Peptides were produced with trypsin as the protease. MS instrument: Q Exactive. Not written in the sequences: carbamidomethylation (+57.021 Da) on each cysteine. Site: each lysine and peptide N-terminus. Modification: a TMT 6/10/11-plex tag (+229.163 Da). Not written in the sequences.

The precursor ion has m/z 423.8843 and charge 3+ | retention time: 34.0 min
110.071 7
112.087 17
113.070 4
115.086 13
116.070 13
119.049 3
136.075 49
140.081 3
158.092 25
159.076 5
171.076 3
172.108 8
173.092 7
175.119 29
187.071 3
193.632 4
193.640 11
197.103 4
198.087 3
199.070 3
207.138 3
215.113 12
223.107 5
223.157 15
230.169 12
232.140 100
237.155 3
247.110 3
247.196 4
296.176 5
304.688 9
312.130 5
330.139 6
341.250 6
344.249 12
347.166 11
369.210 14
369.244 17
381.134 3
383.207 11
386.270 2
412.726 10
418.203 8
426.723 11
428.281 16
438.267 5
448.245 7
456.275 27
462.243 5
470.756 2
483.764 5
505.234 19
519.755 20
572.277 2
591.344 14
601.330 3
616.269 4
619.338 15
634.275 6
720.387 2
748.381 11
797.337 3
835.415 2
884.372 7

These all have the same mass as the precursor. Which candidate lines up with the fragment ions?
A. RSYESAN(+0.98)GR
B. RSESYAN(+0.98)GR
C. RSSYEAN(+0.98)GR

It is A, RSYESAN(+0.98)GR. Match counts for b and y ions: 15 for A, 12 for B and 12 for C.

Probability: 99%
Ion assignments:
m/z 175.119: y1
m/z 232.140: y2
m/z 347.166: y3
m/z 418.203: y4
m/z 505.234: y5
m/z 634.275: y6
m/z 797.337: y7
m/z 884.372: y8
m/z 386.270: b1
m/z 193.640: b1²⁺
m/z 237.155: b2²⁺
m/z 383.207: b4²⁺
m/z 426.723: b5²⁺
m/z 462.243: b6²⁺
m/z 519.755: b7²⁺
m/z 158.092: y1-NH3
m/z 215.113: y2-NH3
m/z 330.139: y3-NH3
m/z 616.269: y6-H2O
m/z 456.275: b2-NH3
m/z 619.338: b3-NH3
m/z 748.381: b4-NH3
m/z 835.415: b5-NH3
m/z 159.076: SA internal
m/z 187.071: AN(+0.98) internal
m/z 112.087: imm(R-NH3)
m/z 136.075: imm(Y)
m/z 230.169: whole tag